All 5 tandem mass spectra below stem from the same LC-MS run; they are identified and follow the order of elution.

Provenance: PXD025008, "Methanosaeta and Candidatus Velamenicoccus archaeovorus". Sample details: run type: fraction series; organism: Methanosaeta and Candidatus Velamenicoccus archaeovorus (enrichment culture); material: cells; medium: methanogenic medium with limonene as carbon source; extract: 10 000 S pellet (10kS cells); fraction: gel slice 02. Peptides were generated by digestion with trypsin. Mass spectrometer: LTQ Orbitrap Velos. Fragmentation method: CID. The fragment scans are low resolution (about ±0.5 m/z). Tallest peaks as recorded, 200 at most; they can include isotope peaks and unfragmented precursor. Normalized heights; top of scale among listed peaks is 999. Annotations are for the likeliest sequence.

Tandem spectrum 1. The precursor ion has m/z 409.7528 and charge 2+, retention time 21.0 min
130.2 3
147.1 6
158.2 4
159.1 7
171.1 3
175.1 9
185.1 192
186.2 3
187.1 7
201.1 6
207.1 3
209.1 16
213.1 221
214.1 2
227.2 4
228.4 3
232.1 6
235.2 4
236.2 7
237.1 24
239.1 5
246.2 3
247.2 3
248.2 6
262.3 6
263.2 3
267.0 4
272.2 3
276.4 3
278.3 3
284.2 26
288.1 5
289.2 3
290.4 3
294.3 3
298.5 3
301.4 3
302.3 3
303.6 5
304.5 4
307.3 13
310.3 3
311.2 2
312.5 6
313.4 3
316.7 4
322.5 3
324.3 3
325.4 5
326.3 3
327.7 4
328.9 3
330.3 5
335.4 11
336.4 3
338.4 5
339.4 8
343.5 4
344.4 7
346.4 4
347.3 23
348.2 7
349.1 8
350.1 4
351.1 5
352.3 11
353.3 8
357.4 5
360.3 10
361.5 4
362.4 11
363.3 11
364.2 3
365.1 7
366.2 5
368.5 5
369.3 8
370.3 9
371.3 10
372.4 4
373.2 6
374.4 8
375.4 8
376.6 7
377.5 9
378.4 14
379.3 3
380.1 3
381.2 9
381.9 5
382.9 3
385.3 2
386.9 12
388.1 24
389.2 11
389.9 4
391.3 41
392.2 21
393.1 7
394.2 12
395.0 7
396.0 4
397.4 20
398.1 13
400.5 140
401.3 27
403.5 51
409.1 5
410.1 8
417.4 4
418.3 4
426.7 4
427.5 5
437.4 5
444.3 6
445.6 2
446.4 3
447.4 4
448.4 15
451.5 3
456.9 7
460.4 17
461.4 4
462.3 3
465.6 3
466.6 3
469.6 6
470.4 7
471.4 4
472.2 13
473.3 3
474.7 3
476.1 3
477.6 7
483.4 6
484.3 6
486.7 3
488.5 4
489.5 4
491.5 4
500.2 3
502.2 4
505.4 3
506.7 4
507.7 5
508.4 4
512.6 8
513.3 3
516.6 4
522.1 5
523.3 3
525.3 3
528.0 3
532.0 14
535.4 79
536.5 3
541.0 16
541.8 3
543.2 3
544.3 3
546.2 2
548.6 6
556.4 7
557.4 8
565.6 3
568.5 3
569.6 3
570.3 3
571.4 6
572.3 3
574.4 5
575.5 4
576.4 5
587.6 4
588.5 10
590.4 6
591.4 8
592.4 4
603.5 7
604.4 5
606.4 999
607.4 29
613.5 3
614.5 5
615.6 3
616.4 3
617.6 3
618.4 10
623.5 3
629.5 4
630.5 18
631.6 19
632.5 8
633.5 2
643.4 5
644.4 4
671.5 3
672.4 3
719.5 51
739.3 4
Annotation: 535.4 [y5] | 606.4 [y6 +A] | 719.5 [y7 +L] | 213.1 [b2 +VL] | 284.2 [b3 +A] | 185.1 [a2] | 400.5 [parent-H2O++] | 536.5 [y5 13C] | 607.4 [y6 13C]
Best candidate: VLASLSTK [99%]
Modified residues: none
Backbone bonds with an ion: 3 of 7
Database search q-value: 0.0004

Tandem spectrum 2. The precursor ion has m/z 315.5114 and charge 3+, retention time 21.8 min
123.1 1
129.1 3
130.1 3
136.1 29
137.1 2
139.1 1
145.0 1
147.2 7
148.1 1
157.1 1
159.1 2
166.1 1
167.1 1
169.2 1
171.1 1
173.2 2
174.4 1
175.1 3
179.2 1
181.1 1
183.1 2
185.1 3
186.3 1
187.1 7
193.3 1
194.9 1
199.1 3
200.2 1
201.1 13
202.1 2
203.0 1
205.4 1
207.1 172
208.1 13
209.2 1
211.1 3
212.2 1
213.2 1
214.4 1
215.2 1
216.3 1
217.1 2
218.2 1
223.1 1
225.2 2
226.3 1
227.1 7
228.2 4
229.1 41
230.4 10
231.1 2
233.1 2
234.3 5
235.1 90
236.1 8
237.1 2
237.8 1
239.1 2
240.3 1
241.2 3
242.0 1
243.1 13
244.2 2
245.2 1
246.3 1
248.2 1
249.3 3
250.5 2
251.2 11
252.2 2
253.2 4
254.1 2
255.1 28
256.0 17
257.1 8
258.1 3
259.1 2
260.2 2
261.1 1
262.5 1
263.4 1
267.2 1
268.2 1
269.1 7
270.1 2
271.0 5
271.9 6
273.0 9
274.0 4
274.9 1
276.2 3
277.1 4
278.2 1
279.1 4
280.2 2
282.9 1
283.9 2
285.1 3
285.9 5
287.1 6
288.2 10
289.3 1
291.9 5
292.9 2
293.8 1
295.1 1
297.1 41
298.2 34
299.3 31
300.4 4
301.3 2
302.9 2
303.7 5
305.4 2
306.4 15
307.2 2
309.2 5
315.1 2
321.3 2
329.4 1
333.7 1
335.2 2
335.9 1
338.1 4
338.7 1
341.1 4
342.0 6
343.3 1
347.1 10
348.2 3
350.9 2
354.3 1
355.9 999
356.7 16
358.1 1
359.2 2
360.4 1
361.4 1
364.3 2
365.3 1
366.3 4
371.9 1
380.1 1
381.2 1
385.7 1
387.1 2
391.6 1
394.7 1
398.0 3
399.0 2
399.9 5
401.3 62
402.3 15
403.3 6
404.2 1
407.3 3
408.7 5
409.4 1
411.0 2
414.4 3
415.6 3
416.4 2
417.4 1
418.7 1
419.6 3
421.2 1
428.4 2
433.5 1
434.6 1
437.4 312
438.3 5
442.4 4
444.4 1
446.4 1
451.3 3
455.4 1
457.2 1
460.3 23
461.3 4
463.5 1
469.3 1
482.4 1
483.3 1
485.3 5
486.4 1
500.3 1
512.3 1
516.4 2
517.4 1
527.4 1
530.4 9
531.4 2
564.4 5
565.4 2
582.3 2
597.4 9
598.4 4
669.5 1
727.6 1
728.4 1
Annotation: 460.3 [y4] | 355.9 [y6++ +IH] | 437.4 [y7++ +Y] | 235.1 [b2 +AY] | 207.1 [a2] | 136.1 [imm Y] | 461.3 [y4 13C]
Best candidate: AYIHLAEK [99%]
Modified residues: none
Backbone bonds with an ion: 3 of 7
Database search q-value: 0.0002

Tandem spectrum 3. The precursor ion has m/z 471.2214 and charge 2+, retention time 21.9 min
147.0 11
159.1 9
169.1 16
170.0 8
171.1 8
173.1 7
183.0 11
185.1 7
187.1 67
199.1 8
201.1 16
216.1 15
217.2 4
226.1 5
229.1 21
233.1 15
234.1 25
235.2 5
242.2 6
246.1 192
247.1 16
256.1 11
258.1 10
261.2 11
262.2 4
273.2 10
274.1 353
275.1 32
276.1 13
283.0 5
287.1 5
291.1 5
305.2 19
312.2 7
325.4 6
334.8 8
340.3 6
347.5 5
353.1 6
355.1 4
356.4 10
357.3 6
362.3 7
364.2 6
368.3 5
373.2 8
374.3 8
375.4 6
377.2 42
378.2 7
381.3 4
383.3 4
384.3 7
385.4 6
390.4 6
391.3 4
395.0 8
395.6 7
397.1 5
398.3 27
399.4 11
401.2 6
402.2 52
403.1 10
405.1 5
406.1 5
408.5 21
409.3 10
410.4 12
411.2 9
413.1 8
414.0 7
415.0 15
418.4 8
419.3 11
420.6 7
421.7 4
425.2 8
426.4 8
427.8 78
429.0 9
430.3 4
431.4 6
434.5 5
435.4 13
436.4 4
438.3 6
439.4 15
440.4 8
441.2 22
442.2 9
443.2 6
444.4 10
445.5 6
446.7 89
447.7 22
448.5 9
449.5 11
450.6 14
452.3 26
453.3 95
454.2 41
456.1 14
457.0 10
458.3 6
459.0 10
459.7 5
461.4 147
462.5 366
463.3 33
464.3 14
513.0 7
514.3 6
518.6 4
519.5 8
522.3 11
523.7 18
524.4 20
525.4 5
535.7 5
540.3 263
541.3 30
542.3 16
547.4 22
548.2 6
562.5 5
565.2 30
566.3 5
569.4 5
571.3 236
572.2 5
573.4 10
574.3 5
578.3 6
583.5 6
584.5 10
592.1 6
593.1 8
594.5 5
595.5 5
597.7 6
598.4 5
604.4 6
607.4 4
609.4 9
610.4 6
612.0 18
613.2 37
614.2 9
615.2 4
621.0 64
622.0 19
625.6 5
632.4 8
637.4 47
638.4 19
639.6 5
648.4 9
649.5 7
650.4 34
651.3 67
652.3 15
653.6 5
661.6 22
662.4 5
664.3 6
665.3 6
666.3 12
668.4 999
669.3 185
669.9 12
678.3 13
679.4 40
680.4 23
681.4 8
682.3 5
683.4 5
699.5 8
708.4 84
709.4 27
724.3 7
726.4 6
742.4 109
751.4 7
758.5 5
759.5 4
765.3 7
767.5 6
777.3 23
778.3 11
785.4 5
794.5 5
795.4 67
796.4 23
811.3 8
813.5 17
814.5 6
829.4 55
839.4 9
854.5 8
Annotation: 377.2 [y3 +TEK] | 540.3 [y4 +Y] | 668.4 [y5 +Q] | 427.8 [y6++ +W] | 274.1 [b2 +SW] | 402.2 [b3 +Q] | 565.2 [b4 +Y] | 795.4 [b6 +TE] | 650.4 [y5-H2O] | 651.3 [y5-NH3] | 777.3 [b6-H2O] | 246.1 [a2] | 462.5 [parent-H2O++] | 378.2 [y3 13C] | 403.1 [b3 13C] | 541.3 [y4 13C] | 566.3 [b4 13C] | 652.3 [y5-NH3 13C] | 669.3 [y5 13C] | 778.3 [b6-H2O 13C] | 796.4 [b6 13C]
Best candidate: SWQYTEK [99%]
Modified residues: none
Backbone bonds with an ion: 5 of 6
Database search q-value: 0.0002

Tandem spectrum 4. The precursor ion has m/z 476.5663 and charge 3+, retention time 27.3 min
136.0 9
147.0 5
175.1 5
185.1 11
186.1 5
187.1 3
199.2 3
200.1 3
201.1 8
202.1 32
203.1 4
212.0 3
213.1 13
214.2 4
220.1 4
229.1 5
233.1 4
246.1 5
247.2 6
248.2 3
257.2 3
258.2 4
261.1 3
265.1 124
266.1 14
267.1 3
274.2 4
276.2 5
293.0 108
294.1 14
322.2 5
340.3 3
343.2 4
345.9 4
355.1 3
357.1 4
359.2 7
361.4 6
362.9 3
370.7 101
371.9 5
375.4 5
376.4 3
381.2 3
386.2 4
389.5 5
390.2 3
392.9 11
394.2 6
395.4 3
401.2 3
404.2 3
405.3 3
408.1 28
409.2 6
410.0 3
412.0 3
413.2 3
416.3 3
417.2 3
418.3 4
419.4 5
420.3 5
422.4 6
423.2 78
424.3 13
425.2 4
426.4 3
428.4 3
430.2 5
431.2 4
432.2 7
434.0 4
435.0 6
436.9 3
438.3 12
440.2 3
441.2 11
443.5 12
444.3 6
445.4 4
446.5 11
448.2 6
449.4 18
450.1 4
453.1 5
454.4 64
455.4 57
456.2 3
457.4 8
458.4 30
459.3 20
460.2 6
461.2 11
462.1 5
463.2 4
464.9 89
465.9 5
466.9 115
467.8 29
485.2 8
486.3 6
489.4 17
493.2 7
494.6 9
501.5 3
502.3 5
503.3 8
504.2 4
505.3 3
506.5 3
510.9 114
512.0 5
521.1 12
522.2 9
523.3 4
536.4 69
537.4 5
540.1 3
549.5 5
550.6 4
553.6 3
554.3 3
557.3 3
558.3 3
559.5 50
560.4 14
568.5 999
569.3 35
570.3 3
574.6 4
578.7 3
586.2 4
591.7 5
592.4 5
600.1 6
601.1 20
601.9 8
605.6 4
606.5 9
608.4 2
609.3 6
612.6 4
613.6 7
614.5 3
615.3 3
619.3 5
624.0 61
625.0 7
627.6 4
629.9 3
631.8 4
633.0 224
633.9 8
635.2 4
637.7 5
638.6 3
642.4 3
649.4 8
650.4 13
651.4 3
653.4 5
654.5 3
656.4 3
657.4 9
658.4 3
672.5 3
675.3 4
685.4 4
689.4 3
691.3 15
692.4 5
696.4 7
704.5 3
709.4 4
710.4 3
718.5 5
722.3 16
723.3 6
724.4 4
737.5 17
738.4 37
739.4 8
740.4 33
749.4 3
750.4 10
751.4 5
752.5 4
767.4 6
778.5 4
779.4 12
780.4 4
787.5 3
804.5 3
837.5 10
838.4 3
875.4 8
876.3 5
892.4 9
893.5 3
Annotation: 423.2 [y3 +TM[Oxidation]R] | 536.4 [y4 +I] | 454.4 [y7++ +KEN] | 510.9 [y8++ +I] | 568.5 [y9++ +D] | 633.0 [y10++ +E] | 293.0 [b2 +YE] | 408.1 [b3 +D] | 624.0 [y10-H2O++] | 265.1 [a2] | 409.2 [b3 13C] | 424.3 [y3 13C] | 537.4 [y4 13C]
Best candidate: YEDIKENITM[Oxidation]R [99%]
Modified residues: oxidation on M10
Backbone bonds with an ion: 6 of 10
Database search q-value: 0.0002

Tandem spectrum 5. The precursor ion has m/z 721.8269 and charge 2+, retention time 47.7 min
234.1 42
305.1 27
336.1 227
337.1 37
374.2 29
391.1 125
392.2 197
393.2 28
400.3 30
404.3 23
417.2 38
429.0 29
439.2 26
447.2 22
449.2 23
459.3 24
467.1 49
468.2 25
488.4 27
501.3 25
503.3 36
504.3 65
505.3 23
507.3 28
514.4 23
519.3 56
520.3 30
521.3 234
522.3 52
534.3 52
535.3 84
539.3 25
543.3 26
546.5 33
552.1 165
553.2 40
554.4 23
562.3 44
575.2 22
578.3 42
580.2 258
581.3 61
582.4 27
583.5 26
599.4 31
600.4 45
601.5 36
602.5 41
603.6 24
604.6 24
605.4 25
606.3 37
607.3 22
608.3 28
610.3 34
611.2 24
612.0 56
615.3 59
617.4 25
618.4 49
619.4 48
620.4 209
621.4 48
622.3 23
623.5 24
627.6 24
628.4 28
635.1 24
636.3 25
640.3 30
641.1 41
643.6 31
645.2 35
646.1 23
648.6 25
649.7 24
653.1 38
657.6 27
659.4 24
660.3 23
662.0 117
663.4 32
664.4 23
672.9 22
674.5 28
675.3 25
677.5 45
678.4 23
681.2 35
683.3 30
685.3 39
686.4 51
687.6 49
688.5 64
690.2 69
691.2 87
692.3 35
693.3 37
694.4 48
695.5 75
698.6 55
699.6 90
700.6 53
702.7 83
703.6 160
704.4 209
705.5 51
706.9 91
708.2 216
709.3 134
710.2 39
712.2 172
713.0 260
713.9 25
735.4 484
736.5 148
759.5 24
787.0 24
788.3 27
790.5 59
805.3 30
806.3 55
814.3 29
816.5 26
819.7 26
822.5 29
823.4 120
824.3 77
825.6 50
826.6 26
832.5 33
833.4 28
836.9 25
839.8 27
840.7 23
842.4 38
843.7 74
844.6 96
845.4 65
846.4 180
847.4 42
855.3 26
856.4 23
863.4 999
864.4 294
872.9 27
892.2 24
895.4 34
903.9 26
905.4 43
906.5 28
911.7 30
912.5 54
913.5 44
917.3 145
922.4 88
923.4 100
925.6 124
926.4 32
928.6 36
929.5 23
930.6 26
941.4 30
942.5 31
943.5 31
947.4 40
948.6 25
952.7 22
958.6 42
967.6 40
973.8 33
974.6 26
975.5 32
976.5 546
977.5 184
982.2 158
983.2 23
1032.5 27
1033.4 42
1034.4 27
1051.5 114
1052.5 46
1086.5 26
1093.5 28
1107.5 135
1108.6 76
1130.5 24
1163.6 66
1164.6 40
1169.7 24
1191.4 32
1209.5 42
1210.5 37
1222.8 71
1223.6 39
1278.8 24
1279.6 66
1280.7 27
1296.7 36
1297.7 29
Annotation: 234.1 [y2 +SK] | 305.1 [y3 +A] | 392.2 [y4 +S] | 521.3 [y5 +E] | 620.4 [y6 +V] | 735.4 [y7 +D] | 863.4 [y8 +Q] | 976.5 [y9 +L] | 1107.5 [y10 +M] | 336.1 [b3 +YGD] | 467.1 [b4 +M] | 580.2 [b5 +L] | 708.2 [b6 +Q] | 823.4 [b7 +D] | 922.4 [b8 +V] | 1051.5 [b9 +E] | 1209.5 [b11 +SA] | 846.4 [y8-NH3] | 691.2 [b6-NH3] | 805.3 [b7-H2O] | 806.3 [b7-NH3] | 905.4 [b8-NH3] | 439.2 [a4] | 713.0 [parent-H2O++] | 393.2 [y4 13C] | 522.3 [y5 13C] | 581.3 [b5 13C] | 621.4 [y6 13C] | 692.3 [b6-NH3 13C] | 736.5 [y7 13C] | 824.3 [b7 13C] | 847.4 [y8-NH3 13C] | 864.4 [y8 13C] | 906.5 [b8-NH3 13C] | 977.5 [y9 13C] | 1052.5 [b9 13C] | 1108.6 [y10 13C] | 1210.5 [b11 13C]
Best candidate: YGDMLQDVESASK [99%]
Modified residues: none
Backbone bonds with an ion: 9 of 12
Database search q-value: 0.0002